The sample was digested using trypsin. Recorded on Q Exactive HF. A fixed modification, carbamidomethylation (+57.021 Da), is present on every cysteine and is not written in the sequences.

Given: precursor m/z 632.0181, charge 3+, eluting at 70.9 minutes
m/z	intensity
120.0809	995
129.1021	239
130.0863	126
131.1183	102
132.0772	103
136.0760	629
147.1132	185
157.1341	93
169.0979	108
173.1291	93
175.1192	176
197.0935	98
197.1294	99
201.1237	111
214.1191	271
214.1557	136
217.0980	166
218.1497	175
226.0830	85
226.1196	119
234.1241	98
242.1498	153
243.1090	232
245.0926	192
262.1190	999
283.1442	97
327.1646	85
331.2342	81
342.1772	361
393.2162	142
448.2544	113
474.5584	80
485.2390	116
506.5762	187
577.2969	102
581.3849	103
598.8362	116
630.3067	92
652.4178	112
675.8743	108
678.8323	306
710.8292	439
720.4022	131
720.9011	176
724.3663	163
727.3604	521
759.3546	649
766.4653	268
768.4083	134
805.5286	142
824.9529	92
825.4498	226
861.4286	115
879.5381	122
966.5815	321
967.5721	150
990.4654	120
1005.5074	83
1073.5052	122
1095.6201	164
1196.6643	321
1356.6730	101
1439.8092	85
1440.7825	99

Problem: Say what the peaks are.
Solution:
147.1132: y1
218.1497: y2
331.2342: y3
581.3849: y5
652.4178: y6
766.4653: y7
879.5381: y8
966.5815: y9
1095.6201: y10
1196.6643: y11
598.8362: y11++
1439.8092: y14
720.4022: y14++
214.1191: b2
342.1772: b3
129.1021: y1-H2O
130.0863: y1-NH3
201.1237: y2-NH3
197.0935: b2-NH3
720.9011: y14++ iso1

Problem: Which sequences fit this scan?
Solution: VNQIGSVTESINAHLLAK
Match probability: 0.99
Apparently also in the isolation window: FNLPPSVM(ox)EHFETATR, charge 3, m/z 631.30; its peaks: y1 175.1192, b2 262.1190, y4 448.2544, y5 577.2969, y6 724.3663, y7 861.4286, y8 990.4654